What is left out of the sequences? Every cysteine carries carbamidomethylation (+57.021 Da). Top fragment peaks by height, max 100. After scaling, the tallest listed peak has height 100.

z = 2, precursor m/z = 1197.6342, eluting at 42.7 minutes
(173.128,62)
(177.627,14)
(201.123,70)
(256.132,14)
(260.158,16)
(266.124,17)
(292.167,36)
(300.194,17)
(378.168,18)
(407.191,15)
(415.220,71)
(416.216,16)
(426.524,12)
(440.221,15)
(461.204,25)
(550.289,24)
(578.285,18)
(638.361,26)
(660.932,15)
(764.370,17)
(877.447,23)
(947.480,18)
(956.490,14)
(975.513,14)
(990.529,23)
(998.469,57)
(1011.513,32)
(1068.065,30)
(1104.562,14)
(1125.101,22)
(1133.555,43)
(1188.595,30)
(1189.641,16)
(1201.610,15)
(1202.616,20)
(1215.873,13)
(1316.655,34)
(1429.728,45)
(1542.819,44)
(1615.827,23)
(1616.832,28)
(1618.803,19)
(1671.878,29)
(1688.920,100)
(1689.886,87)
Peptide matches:
- SIVDYKPNLDLLEQQHQLIQ [90%]
Elemental formula: C107H172N28O34; Precursor error: -2.2 ppm; From protein: Alpha-actinin-4 (ACTN4, O43707); Protein positions: 696-715; Species: Homo sapiens; Neutral mass: 2393.254 Da; Residues whose order the peaks leave open: S1-I2, P7-Q15, I19-Q20
Assigned peaks: 260.158 -> y2; 638.361 -> y5; 1688.920 -> y14; 990.529 -> y16 2+; 201.123 -> b2; 300.194 -> b3; 415.220 -> b4; 578.285 -> b5; 947.480 -> b16 2+; 1011.513 -> b17 2+; 1068.065 -> b18 2+; 877.447 -> y7-NH3; 1671.878 -> y14-NH3; 173.128 -> a2; 550.289 -> a5; 266.124 -> QH internal; 292.167 -> YK internal; 378.168 -> VDY internal; 407.191 -> DYK internal

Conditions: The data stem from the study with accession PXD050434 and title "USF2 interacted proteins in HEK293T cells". The sample was sourced from Homo sapiens. USF2 was identified as a repressor of lysosomal genes, and this study seeks its co-repressor complex. GFP-tagged USF2 was overexpressed in HEK293T cells and pulled down with GFP-Trap beads, and the co-purified proteins were identified by LC-MS/MS. Sample conditions: strain: HEK293T; material: cells; genotype: overexpression of GFP-USF2; treatment: GFP-Trap pull-down (bait GFP-USF2); extract: GFP-Trap eluate. Proteins were proteolysed with trypsin. Fragmentation by HCD; spectra measured on Orbitrap Exploris 240.